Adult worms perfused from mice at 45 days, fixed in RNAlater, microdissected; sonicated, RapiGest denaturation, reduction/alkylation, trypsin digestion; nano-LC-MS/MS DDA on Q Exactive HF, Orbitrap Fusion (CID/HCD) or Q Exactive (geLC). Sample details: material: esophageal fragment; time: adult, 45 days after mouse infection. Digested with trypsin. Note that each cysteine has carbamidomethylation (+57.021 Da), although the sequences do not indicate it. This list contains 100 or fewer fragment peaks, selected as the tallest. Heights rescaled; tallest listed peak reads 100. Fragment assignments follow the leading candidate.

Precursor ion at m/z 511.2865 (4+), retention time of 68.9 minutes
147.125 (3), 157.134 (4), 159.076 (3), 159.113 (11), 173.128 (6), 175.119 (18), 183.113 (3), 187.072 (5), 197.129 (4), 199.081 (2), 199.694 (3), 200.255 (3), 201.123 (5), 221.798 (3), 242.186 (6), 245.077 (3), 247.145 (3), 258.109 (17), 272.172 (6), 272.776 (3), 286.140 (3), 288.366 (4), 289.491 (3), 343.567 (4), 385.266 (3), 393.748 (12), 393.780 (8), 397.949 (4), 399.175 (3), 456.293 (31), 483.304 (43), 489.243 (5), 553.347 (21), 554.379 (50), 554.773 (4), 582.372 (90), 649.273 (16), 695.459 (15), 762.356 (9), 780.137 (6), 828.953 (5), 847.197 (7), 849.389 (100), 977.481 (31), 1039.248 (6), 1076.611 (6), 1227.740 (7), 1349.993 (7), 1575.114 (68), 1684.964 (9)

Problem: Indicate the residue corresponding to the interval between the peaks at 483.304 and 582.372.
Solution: The gap comes to 99.068. The residue that fits is valine (V), residue mass 99.068.

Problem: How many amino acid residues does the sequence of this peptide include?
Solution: Number of residues: 18.

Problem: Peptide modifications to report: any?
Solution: Negative.

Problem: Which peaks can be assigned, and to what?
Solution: [(159.076, "internal AD-CO"), (173.128, "internal SI-CO"), (175.119, "y1"), (183.113, "internal SI-H2O"), (187.072, "internal AD"), (201.123, "internal SI"), (242.186, "internal LK"), (258.109, "internal ADA"), (483.304, "b4"), (489.243, "y4"), (554.379, "a5"), (582.372, "b5"), (649.273, "y5"), (695.459, "b6"), (762.356, "y6"), (849.389, "y7"), (977.481, "y8")]

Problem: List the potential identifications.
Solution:
#1 VRLNVLADALKSICNAER (confidence 99%)

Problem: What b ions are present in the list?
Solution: b4, b5 and b6.